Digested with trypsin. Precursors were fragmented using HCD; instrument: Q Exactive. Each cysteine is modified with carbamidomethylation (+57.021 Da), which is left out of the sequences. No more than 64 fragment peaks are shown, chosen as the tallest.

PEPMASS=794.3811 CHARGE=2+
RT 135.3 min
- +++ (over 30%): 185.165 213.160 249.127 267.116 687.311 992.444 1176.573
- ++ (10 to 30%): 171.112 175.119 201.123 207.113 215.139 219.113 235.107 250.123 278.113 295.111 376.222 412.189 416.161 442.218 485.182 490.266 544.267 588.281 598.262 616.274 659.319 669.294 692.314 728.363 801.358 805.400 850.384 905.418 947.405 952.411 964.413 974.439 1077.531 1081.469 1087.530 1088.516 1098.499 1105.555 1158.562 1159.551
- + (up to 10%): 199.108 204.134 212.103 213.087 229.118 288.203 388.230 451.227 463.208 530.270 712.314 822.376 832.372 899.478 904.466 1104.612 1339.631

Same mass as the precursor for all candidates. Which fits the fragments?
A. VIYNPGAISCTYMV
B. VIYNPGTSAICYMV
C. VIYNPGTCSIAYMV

C = VIYNPGTCSIAYMV. A count of matched b and y ions gives 8 for A, 8 for B and 10 for C.

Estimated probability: 99%
What each peak is: 185.165 a2+, 201.123 int. SI, 207.113 int. AY-CO, 212.103 int. NP, 213.160 b2+, 235.107 int. AY, 249.127 y2+, 267.116 int. YM-CO, 278.113 int. YN, 295.111 int. YM, 376.222 b3+, 412.189 y3+, 416.161 int. PGTC, 490.266 b4+, 616.274 int. PGTCSI, 728.363 b7-NH3+, 905.418 b8+, 974.439 b9-H2O+, 992.444 b9+, 1087.530 b10-H2O+, 1088.516 b10-NH3+, 1098.499 y10+, 1158.562 b11-H2O+, 1159.551 b11-NH3+, 1176.573 b11+, 1339.631 b12+